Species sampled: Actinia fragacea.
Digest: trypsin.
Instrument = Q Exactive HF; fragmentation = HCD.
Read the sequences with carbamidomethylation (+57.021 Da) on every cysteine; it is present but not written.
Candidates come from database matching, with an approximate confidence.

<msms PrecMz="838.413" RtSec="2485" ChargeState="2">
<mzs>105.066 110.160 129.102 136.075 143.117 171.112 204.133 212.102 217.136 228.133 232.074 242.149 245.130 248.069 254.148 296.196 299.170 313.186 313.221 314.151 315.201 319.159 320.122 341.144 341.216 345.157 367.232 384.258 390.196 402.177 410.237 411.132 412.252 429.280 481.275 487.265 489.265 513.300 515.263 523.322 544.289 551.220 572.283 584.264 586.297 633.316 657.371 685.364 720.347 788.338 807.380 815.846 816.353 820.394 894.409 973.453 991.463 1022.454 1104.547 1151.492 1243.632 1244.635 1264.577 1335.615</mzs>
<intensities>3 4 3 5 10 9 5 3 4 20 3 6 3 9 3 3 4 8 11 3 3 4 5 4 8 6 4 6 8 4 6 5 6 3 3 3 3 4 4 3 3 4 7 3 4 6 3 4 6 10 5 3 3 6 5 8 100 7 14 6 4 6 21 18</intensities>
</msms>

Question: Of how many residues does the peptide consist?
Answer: 18 residues long.

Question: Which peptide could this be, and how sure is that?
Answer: AVGLACLPSSSGSVADGK (fairly confident, 90%)

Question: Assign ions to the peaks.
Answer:
| m/z | ion |
|---|---|
| 129.102 | y1-H2O |
| 143.117 | a2 |
| 171.112 | b2 |
| 204.133 | y2 |
| 228.133 | b3 |
| 232.074 | int(AC) |
| 242.149 | int(GLA) |
| 313.221 | a4 |
| 319.159 | y3 |
| 341.216 | b4 |
| 345.157 | int(LAC) |
| 384.258 | a5 |
| 390.196 | y4 |
| 402.177 | int(GLAC) |
| 412.252 | b5 |
| 489.265 | y5 |
| 544.289 | a6 |
| 572.283 | b6 |
| 633.316 | y7 |
| 657.371 | a7 |
| 685.364 | b7 |
| 720.347 | y8 |
| 807.380 | y9 |
| 894.409 | y10 |
| 973.453 | y11-H2O |
| 991.463 | y11 |
| 1104.547 | y12 |
| 1264.577 | y13 |
| 1335.615 | y14 |

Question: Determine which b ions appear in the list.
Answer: b2, b3, b4, b5, b6 and b7.

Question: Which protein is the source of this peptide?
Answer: Uncharacterized protein LOC116301615 (LOC116301615, A0A6P8IID2, Actinia tenebrosa), residues 860 to 877.